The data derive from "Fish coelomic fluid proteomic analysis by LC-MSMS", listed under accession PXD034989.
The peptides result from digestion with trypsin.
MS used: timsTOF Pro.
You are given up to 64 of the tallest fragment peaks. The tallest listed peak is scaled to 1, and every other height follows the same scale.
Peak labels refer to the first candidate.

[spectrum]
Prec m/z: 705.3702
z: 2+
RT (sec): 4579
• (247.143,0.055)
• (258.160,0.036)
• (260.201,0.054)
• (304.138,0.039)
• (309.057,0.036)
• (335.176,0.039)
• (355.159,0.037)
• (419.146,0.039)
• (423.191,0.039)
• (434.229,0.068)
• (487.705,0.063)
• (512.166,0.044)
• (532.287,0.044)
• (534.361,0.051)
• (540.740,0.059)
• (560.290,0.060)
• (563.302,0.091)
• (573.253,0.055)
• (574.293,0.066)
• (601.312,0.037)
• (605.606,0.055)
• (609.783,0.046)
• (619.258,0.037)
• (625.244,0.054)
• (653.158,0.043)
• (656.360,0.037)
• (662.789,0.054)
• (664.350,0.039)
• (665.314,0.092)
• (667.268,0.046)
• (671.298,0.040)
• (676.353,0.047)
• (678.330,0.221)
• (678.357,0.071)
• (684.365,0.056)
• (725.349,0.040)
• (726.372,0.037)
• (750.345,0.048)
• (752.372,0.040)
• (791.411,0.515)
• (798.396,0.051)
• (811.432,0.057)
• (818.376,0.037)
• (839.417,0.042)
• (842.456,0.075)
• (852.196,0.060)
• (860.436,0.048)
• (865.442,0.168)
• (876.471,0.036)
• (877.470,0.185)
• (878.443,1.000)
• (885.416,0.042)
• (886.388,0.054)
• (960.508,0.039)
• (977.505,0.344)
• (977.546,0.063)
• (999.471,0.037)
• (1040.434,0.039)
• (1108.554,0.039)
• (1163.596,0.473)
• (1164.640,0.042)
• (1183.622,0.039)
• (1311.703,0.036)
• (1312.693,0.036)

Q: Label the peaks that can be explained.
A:
| m/z | ion |
|---|---|
| 563.302 | y5 |
| 678.330 | y6 +D |
| 791.411 | y7 +L |
| 878.443 | y8 +S |
| 977.505 | y9 +V |
| 1163.596 | y10 +W |
| 247.143 | b2 +VF |
| 532.287 | b4 +WV |
| 860.436 | y8-H2O |
| 601.312 | b5-H2O |

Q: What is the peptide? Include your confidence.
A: VFWVSLDSESIK [99%]